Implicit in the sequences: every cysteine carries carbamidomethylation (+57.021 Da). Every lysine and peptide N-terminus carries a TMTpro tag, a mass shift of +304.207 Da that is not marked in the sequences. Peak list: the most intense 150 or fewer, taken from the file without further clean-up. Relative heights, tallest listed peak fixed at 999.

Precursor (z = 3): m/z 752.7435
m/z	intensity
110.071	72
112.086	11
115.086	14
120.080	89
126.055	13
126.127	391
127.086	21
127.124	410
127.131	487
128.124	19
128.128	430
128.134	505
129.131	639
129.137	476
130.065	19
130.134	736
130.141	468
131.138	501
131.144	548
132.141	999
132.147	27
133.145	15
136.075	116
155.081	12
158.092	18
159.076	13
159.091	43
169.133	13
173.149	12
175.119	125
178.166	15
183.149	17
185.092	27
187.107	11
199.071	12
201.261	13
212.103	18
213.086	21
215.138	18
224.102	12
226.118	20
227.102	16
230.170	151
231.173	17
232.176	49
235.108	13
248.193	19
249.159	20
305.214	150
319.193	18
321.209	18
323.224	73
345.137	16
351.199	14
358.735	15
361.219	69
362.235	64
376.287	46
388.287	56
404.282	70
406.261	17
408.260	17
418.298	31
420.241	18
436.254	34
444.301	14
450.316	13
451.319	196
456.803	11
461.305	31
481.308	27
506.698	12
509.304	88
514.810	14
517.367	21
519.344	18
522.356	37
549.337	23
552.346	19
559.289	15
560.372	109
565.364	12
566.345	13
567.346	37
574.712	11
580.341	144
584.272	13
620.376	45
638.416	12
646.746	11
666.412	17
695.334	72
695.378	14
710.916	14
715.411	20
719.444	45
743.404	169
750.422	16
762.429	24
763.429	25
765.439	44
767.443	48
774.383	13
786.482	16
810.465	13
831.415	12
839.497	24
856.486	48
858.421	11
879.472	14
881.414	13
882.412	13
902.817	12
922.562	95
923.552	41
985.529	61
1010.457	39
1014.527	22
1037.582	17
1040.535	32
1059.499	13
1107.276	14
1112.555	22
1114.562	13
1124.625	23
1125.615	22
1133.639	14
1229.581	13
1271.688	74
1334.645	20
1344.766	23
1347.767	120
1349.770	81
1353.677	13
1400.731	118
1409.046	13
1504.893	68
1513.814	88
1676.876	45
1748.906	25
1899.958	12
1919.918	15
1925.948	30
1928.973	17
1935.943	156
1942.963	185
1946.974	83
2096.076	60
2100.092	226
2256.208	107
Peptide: GFAYIEFSDKESVR
Confidence in the match: 0.99
PTMs: only the fixed ones
Formula: C91[13C]14H160N20[15N]4O30
Matched intensity: 70%
Bond coverage: 11 of 13
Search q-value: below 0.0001
Order not shown by the fragments: K10-E11, S12-V13
Fragment ions: immonium R-NH3 (112.086), immonium F (120.080), reporter (126.127), reporter (127.124), reporter (127.131), reporter (128.124), reporter (128.128), reporter (128.134), reporter (129.131), reporter (129.137), reporter (130.134), reporter (130.141), reporter (131.138), reporter (131.144), reporter (132.141), reporter (132.147), reporter (133.145), immonium Y (136.075), y1-NH3 (158.092), y1 (175.119), tag ion (305.214), y3 (361.219), b1 (362.235), a2 (481.308), b2 (509.304), a3 (552.346), b3 (580.341), a4 (715.411), b4 (743.404), b5 (856.486), y5 (922.562), b6 (985.529), y6 (1037.582), y7 (1124.625), y8 (1271.688), b9 (1334.645), y9 (1400.731), y10 (1513.814), y11 (1676.876), precursor (2256.208)
Probably mixed in: VYVSGLMK (2+, m/z 752.96): y1 (451.319), b2 (567.346), b3 (666.412), b5 (810.465), y5 (839.497), b6 (923.552)

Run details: Sample: Mus musculus. Experimental condition: material: chondrocytes; extract: total protein (unenriched); fraction: 09. Proteins were digested with trypsin. Spectrometer: Orbitrap Fusion Lumos.